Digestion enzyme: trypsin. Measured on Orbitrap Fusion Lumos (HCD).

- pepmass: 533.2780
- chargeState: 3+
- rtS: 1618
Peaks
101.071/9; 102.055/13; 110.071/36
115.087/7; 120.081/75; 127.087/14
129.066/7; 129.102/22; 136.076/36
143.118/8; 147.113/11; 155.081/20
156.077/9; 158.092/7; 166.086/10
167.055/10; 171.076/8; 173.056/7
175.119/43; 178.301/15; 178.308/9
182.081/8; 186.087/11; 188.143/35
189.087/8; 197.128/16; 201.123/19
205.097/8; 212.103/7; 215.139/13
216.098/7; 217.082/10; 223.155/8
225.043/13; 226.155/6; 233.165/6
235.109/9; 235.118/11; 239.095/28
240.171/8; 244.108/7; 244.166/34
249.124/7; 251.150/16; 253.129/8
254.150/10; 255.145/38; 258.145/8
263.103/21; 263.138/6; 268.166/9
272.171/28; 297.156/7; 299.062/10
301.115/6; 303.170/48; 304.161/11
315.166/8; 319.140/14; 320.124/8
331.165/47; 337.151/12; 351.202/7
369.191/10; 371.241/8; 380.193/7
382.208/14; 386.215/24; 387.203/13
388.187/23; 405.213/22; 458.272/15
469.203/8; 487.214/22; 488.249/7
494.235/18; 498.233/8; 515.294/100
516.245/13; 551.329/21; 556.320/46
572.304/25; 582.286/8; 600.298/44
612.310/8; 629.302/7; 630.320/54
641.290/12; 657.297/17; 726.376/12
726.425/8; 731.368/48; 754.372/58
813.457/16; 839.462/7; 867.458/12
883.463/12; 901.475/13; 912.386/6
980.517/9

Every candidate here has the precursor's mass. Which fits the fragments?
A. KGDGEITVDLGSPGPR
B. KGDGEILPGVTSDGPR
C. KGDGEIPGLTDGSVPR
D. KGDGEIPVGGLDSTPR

Which one? C, KGDGEIPGLTDGSVPR.

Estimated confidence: near certain, 99%
Peak annotations:
y1: 175.12
y2: 272.17
y3: 371.24
y4: 458.27
y5: 515.29
y6: 630.32
y7: 731.37
y9: 901.48
b5: 487.21
b5 2+: 244.11
b6: 600.30
b8: 754.37
b9: 867.46
y1-NH3: 158.09
y2-NH3: 255.15
y6-H2O: 612.31
y9-H2O: 883.46
y10-H2O: 980.52
b4-NH3 2+: 171.08
b5-H2O: 469.20
b6-H2O: 582.29
a6: 572.30
a8: 726.38
a9: 839.46
int IPG: 268.17
imm(E): 102.06